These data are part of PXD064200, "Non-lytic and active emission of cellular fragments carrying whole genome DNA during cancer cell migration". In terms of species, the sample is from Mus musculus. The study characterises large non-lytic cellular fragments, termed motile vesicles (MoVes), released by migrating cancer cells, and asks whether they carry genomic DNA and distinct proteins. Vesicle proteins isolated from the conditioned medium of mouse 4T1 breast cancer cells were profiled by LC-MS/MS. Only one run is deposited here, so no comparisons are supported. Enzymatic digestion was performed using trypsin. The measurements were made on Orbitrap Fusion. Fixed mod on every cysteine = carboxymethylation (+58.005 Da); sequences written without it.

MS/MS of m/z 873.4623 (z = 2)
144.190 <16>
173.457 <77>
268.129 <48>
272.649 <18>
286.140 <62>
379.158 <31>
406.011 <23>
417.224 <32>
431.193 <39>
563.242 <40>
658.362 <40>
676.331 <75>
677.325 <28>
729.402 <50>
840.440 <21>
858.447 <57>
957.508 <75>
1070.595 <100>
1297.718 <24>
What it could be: {"[Formyl]-GVTYNIIVEALQNQR": "good, 90%"}
Modified residues: formylation on the N-terminus
Calculated monoisotopic mass: 1744.9108 Da
Precursor mass error: -0.4 ppm
Matched intensity: 77%
Organism: Mus musculus
Observed mass: 1744.910 Da
Order taken from the database: G1-T3, L11-Q12, N13-R15
Explained peaks: {"b3-H2O": 268.129, "b3": 286.140, "y3": 417.224, "b4-H2O": 431.193, "b5": 563.242, "y5": 658.362, "b6": 676.331, "y6": 729.402, "y7-H2O": 840.440, "y7": 858.447, "y8": 957.508, "y9": 1070.595, "y11": 1297.718}